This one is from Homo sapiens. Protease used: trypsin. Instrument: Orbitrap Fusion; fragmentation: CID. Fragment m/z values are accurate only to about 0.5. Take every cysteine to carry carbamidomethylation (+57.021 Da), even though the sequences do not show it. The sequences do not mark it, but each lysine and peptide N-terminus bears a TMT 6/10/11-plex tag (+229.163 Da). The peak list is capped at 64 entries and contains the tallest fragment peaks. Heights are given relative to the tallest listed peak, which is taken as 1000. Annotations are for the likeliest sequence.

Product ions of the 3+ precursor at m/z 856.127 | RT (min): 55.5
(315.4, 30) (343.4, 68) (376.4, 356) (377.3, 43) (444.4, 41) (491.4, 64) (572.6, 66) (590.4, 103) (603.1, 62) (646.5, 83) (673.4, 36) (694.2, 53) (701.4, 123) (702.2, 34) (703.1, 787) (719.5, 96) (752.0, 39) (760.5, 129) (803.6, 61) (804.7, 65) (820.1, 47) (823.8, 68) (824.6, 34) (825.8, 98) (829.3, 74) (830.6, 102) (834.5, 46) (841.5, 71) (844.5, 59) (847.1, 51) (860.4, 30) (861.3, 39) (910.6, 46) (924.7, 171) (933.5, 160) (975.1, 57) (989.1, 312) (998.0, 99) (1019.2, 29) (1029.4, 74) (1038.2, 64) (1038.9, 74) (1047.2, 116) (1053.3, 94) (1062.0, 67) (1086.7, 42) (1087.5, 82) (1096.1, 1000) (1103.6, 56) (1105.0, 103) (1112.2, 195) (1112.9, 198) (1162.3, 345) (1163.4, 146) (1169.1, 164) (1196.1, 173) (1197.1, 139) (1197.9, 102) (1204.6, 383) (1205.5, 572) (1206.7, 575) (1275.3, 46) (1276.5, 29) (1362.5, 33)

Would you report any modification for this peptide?
The answer is no.

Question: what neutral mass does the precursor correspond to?
Computed: 2565.359 Da. Method: (m/z − 1.00728) × 3.

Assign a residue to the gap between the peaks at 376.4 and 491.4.
That is a gap of 115.0, so it matches aspartate (D) (residue mass 115.0).

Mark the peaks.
{"376.4": "y1 +K", "491.4": "y2 +D", "590.4": "y3 +V", "719.5": "y4 +E", "1204.6": "y6 +KQ", "603.1": "y6^2", "646.5": "y7^2 +S", "703.1": "y8^2 +L", "760.5": "y9^2 +D", "933.5": "y12^2 +CGE", "998.0": "y13^2 +E", "1062.0": "y14^2 +Q", "1112.9": "y15^2 +T", "343.4": "b1 +L", "444.4": "b2 +T", "701.4": "b4 +QE", "861.3": "b5 +C", "1047.2": "b7 +GE", "1162.3": "b8 +D", "1362.5": "b10 +LS", "860.4": "b11^2 +K", "989.1": "b13^2 +QE", "1096.1": "b15^2 +VD", "1103.6": "y15-H2O^2", "315.4": "a1", "924.7": "b12^2 or y12-H2O^2", "1053.3": "y14-H2O^2 or y14-NH3^2", "1087.5": "b15-NH3^2 or b15-H2O^2", "377.3": "y1+i", "1163.4": "b8+i"}

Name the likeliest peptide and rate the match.
LTQECGEDLSKQEVDK
ID confidence: confident

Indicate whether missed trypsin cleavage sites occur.
The chain stayed uncut after K11, which makes 1.

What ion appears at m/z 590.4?
m/z 590.4 is y3: the last 3 residues (VDK), charge 1+.

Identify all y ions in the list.
y1, y2, y3, y4, y6, y7, y8, y9, y12, y13, y14 and y15.